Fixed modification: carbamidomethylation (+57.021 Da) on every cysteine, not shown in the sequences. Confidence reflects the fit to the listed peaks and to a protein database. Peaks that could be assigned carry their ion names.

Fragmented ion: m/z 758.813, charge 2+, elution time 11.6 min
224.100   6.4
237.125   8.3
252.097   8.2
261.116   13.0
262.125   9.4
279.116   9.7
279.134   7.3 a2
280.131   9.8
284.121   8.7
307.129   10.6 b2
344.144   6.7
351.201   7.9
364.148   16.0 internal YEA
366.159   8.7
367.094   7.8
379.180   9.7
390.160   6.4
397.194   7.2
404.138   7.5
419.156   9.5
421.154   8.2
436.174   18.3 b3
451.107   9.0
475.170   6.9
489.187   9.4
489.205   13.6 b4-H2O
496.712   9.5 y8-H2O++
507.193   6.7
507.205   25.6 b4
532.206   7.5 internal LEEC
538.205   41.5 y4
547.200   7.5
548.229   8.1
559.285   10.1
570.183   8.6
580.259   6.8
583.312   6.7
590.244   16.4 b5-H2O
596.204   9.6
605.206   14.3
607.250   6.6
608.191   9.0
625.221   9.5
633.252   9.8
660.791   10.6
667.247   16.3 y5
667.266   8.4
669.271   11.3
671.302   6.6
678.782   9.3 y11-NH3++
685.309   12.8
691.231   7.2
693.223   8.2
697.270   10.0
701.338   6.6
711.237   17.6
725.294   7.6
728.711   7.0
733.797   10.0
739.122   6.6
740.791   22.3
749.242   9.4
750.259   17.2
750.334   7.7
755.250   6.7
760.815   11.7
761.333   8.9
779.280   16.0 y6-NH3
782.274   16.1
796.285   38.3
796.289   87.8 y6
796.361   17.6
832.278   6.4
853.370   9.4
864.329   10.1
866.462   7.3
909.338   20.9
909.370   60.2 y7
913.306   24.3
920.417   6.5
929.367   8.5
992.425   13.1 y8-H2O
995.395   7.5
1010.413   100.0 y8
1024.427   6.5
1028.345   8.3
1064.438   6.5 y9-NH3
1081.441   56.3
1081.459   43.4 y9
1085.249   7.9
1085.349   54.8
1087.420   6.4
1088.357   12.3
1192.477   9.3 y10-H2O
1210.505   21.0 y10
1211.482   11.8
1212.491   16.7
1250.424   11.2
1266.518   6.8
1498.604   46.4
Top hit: E(+14.02)YEATLEECCAK
Chance of being right: 85%
Close rivals: none of these, probability 15%
Modified residues: methylation on E1
Theoretical neutral mass: 1515.6221 Da
Intensity explained: 37%
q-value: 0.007
Protein match: Albumin (ALB, P02769)
Residues: 375-386
Protein's organism: Bos taurus
Stretches of unproven order: E1-Y2, C9-K12

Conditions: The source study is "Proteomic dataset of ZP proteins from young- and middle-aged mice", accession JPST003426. Organism: Mus musculus. Experimental condition: material: zona pellucida from MII oocytes. The protease here was trypsin.